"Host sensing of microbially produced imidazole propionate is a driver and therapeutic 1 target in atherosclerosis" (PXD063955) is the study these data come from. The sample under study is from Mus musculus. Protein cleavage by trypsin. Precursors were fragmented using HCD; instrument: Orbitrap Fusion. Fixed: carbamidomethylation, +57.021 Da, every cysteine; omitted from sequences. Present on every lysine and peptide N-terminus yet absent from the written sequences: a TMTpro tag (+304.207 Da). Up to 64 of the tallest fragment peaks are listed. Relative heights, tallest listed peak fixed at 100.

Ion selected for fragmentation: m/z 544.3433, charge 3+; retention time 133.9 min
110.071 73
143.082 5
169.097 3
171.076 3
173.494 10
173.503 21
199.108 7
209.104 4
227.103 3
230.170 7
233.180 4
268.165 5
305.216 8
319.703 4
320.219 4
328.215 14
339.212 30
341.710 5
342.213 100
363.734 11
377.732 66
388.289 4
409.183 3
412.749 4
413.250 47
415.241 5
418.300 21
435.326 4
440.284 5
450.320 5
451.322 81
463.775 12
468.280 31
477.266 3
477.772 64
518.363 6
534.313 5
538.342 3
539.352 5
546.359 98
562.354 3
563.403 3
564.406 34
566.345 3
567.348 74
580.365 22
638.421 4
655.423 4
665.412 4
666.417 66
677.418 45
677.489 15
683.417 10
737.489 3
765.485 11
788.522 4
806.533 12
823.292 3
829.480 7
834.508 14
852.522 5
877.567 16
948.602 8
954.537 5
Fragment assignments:
| m/z | ion |
|---|---|
| 451.32 | y1 |
| 564.41 | y2 |
| 677.49 | y3 |
| 806.53 | y4 |
| 877.57 | y5 |
| 948.60 | y6 |
| 418.30 | b1 |
| 546.36 | b2 |
| 683.42 | b3 |
| 342.21 | b3++ |
| 377.73 | b4++ |
| 413.25 | b5++ |
| 954.54 | b6 |
| 477.77 | b6++ |
| 534.31 | b7++ |
| 788.52 | y4-H2O |
| 665.41 | b3-H2O |
| 518.36 | a2 |
| 655.42 | a3 |
| 538.34 | prec-H2O+++ |
| 143.08 | AA internal |
| 209.10 | HA internal |
| 409.18 | HAAE internal |
| 110.07 | Imm-H |
| 305.22 | cleaved tag |
Interpretation: LQHAAELIK (prob. 0.99)
Mods: only the fixed ones
Molecular formula: C62[13C]14H129N15[15N]4O19
Theoretical neutral mass: 1630.0063 Da
Precursor error: +1.1 ppm
Intensity explained: 60%
Taxon: Mus musculus
Stretches of unproven order: none
Probable second peptide in the scan: YVVVSTPEK (3+, m/z 544.00): b2 567.35, y2 580.37, b3 666.42, y3 677.42, b4 765.49, b5 852.52